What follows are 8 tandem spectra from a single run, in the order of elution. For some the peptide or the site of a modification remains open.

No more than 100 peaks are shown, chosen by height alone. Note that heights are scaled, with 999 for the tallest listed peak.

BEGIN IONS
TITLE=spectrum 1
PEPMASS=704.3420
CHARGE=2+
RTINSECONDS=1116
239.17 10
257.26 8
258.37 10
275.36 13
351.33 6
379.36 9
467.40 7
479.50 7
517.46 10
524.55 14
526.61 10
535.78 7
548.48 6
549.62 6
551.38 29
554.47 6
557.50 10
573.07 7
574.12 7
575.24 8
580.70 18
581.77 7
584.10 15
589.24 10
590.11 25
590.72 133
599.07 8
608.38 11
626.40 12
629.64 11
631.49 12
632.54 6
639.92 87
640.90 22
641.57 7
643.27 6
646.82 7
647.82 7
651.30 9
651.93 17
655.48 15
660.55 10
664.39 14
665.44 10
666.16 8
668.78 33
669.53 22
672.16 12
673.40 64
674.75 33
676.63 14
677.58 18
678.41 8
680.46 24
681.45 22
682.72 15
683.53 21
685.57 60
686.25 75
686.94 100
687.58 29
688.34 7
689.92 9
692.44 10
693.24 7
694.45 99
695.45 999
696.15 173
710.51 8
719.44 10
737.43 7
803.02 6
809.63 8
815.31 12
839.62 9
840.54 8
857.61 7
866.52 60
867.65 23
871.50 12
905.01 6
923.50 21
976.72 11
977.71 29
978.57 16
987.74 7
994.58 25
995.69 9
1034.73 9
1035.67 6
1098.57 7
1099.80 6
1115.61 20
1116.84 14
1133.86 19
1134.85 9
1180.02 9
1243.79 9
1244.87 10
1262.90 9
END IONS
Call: EVK[Carbamidomethyl]QGEEFEQK
Assignment confidence: 0.65
Peak identities: 551.38 (y4); 680.46 (y5); 866.52 (y7); 994.58 (y8); 590.72 (y9^2+); 639.92 (y10^2+); 977.71 (y8-17); 1115.61 (b9-18); 695.45 (p-18^2+); 867.65 (y7 isotope); 978.57 (y8-17 isotope); 995.69 (y8 isotope)

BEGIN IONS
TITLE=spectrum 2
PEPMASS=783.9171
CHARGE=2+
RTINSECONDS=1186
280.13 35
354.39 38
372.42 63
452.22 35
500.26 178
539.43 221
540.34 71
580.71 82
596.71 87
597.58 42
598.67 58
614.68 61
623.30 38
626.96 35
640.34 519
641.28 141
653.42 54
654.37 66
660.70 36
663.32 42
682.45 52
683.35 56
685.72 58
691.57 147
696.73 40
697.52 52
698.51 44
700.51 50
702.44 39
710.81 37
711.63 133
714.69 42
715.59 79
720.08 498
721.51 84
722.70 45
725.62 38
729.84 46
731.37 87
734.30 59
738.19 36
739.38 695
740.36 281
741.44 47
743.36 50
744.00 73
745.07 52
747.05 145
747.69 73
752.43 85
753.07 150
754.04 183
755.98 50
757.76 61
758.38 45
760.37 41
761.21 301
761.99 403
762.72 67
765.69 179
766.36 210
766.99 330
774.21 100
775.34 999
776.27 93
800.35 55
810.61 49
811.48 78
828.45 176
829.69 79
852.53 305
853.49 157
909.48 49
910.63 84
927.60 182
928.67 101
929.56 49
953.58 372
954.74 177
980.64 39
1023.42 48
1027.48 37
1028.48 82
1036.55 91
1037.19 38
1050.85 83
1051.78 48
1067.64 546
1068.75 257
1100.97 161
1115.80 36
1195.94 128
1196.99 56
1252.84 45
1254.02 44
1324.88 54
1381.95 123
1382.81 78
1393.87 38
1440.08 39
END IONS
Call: [Carbamidomethyl]-KGEKNTIVTSYNR
Assignment confidence: 0.35
Not ruled out: K[Carbamidomethyl]GEKNTIVTSYNR, probability 0.30; KGE[Carbamidomethyl]KNTIVTSYNR, probability 0.15; KGEK[Carbamidomethyl]NTIVTSYNR, probability 0.05
The fragments leave the site open.
Peak identities, taking the likeliest candidate: 452.22 (y3); 539.43 (y4); 640.34 (y5); 739.38 (y6); 852.53 (y7); 953.58 (y8); 1067.64 (y9); 1324.88 (y11); 1381.95 (y12); 691.57 (y12^2+); 500.26 (b4); 715.59 (b6); 828.45 (b7); 927.60 (b8); 1115.80 (b10); 623.30 (y5-17); 721.51 (y6-18); 354.39 (b3-18); 697.52 (b6-18); 811.48 (b7-17); 909.48 (b8-18); 910.63 (b8-17); 775.34 (p-18^2+); 540.34 (y4 isotope); 641.28 (y5 isotope); 722.70 (y6-18 isotope); 740.36 (y6 isotope); 853.49 (y7 isotope); 928.67 (b8 isotope); 954.74 (y8 isotope); 1068.75 (y9 isotope); 1382.81 (y12 isotope)

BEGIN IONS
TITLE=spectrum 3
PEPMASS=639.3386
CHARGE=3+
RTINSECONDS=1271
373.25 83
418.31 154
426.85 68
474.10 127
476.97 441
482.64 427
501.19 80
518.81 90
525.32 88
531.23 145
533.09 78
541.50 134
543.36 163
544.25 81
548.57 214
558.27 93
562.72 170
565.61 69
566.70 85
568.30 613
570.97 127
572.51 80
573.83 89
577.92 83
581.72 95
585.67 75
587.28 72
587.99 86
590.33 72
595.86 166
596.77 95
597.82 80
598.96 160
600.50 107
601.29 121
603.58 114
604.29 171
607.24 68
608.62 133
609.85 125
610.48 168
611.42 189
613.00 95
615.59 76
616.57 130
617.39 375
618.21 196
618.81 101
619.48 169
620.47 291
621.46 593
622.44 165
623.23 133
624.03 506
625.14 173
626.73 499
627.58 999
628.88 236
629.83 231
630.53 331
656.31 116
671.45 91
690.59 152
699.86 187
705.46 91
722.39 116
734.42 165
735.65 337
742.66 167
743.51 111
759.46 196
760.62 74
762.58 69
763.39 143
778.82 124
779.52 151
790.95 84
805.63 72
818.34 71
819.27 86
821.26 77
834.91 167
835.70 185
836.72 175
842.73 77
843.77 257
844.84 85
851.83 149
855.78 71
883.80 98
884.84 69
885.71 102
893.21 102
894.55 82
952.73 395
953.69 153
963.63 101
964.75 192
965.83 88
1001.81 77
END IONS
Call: KGQHAAEIQ[Deamidated]PLAQSHATK
Assignment confidence: 0.95
Elemental formula: C82H134N26O27
Share of listed intensity explained: 14%
Bond coverage: 6 of 17
Peak identities: 543.36 (y5); 671.45 (y6); 742.66 (y7); 855.78 (y8); 952.73 (y9); 476.97 (y9^2+); 541.50 (y10^2+); 835.70 (b8); 964.75 (b9); 587.99 (b11^2+); 885.71 (b17^2+ or y17-18^2+); 953.69 (y9 isotope); 965.83 (b9 isotope)

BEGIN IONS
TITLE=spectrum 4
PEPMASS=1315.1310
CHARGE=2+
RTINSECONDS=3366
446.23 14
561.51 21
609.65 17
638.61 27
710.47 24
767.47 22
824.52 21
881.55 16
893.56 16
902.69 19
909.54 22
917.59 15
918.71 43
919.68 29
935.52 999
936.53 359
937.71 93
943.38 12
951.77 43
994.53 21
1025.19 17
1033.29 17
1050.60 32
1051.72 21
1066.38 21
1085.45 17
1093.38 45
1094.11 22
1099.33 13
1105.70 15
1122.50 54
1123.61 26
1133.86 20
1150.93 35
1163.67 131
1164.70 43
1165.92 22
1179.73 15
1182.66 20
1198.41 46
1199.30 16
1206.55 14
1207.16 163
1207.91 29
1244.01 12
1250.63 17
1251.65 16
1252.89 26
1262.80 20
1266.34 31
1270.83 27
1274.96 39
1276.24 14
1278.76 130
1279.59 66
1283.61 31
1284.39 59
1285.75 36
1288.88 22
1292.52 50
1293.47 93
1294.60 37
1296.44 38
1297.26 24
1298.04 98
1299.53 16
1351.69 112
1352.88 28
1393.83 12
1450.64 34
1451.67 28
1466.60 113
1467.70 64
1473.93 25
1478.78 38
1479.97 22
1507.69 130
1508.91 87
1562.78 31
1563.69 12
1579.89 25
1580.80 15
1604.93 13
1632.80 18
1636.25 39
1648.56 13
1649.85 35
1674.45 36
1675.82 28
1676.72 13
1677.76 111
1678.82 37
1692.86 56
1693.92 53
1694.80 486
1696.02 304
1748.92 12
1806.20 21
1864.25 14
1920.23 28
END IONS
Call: none found

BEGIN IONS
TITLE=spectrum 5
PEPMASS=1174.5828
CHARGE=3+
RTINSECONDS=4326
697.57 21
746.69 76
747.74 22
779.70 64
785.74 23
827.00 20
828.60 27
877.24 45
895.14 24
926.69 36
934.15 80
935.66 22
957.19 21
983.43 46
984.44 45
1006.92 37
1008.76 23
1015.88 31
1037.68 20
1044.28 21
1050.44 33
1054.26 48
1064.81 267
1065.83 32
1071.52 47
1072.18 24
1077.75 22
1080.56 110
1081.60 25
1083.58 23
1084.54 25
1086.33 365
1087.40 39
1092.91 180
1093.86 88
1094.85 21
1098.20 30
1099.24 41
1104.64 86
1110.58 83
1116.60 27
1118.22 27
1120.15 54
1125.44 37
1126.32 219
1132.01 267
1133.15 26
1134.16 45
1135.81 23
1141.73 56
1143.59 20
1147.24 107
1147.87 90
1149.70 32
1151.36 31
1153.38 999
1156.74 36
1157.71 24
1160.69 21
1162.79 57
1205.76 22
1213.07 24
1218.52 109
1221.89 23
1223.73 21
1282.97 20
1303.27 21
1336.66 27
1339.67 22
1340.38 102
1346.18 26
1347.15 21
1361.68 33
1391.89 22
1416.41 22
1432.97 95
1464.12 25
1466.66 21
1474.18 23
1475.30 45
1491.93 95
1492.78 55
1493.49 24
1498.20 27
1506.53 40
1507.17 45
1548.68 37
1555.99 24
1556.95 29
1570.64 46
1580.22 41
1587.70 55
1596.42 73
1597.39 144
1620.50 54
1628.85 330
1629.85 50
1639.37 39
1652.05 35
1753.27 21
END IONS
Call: AGHPFM[Oxidation]WNEHLGYVLTC[Carbamidomethyl]PSN[Deamidated]LGTGLRGGVHVK
Assignment confidence: 0.50
Not ruled out: AGHPFM[Oxidation]WN[Deamidated]EHLGYVLTC[Carbamidomethyl]PSNLGTGLRGGVHVK, probability 0.20
The fragments leave the site open.
Peak identities, taking the likeliest candidate: 1080.56 (y11); 934.15 (y18^2+); 1064.81 (y20^2+); 1218.52 (y23^2+); 1340.38 (y25^2+); 1432.97 (y26^2+); 1628.85 (y29^2+); 1132.01 (y30^3+); 1336.66 (b11); 1491.93 (b27^2+); 1092.91 (b30^3+); 1086.33 (b9 or y29^3+); 1081.60 (y11 isotope)

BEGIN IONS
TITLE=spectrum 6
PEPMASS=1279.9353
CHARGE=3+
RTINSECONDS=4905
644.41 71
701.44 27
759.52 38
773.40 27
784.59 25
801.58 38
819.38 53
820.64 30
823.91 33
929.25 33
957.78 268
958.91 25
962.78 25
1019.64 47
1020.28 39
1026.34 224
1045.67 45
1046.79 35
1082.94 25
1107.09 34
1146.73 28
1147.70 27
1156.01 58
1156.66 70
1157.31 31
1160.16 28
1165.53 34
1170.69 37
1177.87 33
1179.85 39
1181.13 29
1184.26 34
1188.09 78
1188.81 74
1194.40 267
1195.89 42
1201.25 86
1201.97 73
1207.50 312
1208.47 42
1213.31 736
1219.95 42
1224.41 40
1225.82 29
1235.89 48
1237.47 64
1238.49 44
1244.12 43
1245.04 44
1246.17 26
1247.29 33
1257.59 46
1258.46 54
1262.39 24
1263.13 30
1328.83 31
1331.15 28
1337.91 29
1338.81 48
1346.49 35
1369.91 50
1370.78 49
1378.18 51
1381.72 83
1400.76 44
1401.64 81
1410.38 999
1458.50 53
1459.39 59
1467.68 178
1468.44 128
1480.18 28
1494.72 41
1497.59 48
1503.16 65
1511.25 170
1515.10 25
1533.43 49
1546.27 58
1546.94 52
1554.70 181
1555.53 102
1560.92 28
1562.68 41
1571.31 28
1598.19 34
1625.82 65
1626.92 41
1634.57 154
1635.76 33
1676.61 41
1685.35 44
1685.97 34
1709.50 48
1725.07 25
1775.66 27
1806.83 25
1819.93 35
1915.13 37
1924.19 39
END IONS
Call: SLGPNTC[Carbamidomethyl]SSNGSSLYFIHGPN[Deamidated]LYC[Carbamidomethyl]YSSIDKLNAAK picked at isotope +1
Assignment confidence: 0.60
Not ruled out: SLGPNTC[Carbamidomethyl]SSN[Deamidated]GSSLYFIHGPNLYC[Carbamidomethyl]YSSIDKLNAAK picked at isotope +1, probability 0.15; SLGPNTC[Carbamidomethyl]SSNGSSLYFIHGPNLYC[Carbamidomethyl]YSSIDKLN[Deamidated]AAK picked at isotope +1, probability 0.15
Peak identities, taking the likeliest candidate: 644.41 (y6); 759.52 (y7); 957.78 (y17^2+); 1026.34 (y18^2+); 1156.66 (y20^2+); 1381.72 (y24^2+); 1410.38 (y25^2+); 1467.68 (y26^2+); 1554.70 (y28^2+); 1634.57 (y29^2+); 1213.31 (y33^3+); 1207.50 (b33^3+); 1201.25 (b33-18^3+); 1401.64 (y25-17^2+ or y25-18^2+)

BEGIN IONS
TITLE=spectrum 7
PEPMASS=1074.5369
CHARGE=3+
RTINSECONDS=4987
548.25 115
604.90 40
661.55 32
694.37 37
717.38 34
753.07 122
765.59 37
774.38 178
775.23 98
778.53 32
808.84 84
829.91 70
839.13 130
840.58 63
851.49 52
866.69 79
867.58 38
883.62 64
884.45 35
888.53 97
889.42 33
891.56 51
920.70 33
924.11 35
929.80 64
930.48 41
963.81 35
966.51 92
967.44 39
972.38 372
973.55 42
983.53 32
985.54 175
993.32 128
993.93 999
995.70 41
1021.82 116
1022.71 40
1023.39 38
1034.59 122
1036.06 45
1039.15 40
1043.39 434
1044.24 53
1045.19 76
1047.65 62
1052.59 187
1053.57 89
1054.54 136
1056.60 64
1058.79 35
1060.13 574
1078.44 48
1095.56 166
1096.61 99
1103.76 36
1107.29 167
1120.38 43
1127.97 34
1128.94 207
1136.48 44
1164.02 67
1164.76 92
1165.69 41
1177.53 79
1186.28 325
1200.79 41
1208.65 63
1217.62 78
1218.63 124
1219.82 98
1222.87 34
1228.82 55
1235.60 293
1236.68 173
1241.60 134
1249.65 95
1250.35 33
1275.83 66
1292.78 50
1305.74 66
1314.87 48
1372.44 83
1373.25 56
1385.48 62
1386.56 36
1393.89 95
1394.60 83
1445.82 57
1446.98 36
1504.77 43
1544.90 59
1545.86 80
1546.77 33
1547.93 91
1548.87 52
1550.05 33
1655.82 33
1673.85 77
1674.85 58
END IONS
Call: VAVGQEQAFSVNTRGAGGQGQLDVRM[Oxidation]TSPSR picked at isotope +2
Assignment confidence: 0.95
Elemental formula: C132H219N45O47S
Share of listed intensity explained: 10%
Bond coverage: 8 of 30
Peak identities: 1177.53 (y10); 1305.74 (y11); 1547.93 (y14); 774.38 (y14^2+); 995.70 (y19^2+); 1052.59 (y20^2+); 930.48 (b9); 1544.90 (b15); 808.84 (b16^2+); 1021.82 (b21^2+); 1548.87 (y14 isotope)

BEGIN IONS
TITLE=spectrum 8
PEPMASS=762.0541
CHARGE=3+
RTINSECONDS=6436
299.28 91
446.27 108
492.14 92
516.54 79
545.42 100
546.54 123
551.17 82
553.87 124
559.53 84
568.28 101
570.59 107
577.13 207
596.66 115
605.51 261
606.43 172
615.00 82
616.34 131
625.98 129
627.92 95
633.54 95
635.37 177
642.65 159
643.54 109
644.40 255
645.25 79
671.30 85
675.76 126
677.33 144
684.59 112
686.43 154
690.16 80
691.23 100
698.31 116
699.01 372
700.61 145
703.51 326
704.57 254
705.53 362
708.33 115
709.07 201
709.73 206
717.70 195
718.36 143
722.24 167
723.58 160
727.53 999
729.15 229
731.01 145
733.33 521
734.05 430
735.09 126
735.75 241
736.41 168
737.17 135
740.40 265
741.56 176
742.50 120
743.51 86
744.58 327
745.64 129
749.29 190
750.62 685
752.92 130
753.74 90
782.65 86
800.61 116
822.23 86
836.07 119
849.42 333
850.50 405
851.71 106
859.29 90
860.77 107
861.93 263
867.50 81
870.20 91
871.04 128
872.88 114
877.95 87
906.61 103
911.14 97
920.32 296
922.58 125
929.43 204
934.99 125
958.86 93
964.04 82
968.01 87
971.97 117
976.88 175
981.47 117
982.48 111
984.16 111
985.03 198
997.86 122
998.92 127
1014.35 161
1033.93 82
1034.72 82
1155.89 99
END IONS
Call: [Carbamidomethyl]-IKVGDPAEDFGTFFSAVIDAK
Assignment confidence: 0.35
Not ruled out: IK[Carbamidomethyl]VGDPAEDFGTFFSAVIDAK, probability 0.30; IKVGD[Carbamidomethyl]PAEDFGTFFSAVIDAK, probability 0.05
The fragments leave the site open.
Peak identities, taking the likeliest candidate: 446.27 (y4); 545.42 (y5); 616.34 (y6); 703.51 (y7); 850.50 (y8); 705.53 (y20^3+); 299.28 (b2); 867.50 (b8); 644.40 (b12^2+)

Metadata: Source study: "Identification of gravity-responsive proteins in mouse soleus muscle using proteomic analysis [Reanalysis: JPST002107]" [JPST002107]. Material from Mus musculus was analysed. Proteins were subjected to digestion with trypsin. How were the spectra acquired? On LTQ Orbitrap Elite, using CID. Fragments were measured at unit resolution, so match them within 0.5 m/z.